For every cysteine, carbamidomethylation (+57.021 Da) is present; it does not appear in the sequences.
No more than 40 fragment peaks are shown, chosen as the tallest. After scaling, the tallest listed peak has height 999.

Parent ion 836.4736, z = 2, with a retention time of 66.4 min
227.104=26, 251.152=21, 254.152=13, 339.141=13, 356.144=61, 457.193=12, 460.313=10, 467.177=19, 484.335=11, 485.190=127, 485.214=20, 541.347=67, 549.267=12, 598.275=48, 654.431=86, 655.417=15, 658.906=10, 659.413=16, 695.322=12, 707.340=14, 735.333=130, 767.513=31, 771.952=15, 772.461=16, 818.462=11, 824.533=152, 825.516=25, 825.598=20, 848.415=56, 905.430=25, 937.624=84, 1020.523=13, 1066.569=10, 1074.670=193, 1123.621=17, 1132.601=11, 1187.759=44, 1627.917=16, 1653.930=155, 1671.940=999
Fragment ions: 541.347 -> y5+ | 654.431 -> y6+ | 767.513 -> y7+ | 824.533 -> y8+ | 937.624 -> y9+ | 1074.670 -> y10+ | 1187.759 -> y11+ | 658.906 -> y12++ | 771.952 -> y14++ | 227.104 -> b2+ | 356.144 -> b3+ | 485.190 -> b4+ | 598.275 -> b5+ | 735.333 -> b6+ | 848.415 -> b7+ | 905.430 -> b8+ | 467.177 -> b4-H2O+ | 457.193 -> a4+ | 707.340 -> a6+ | 1671.940 -> precursor+ | 251.152 -> int LH | 254.152 -> int GPV | 659.413 -> y12++ M+1 | 772.461 -> y14++ M+1
Putative peptide: (+27.99)-TPEELHLGILGPVIR, highly likely
Modified residues: formylation on the N-terminus
Theoretical neutral mass: 1670.9356 Da
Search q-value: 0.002
Neutral mass: 1670.933 Da

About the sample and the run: The proteins were cleaved with trypsin. MS/MS acquired on timsTOF Pro.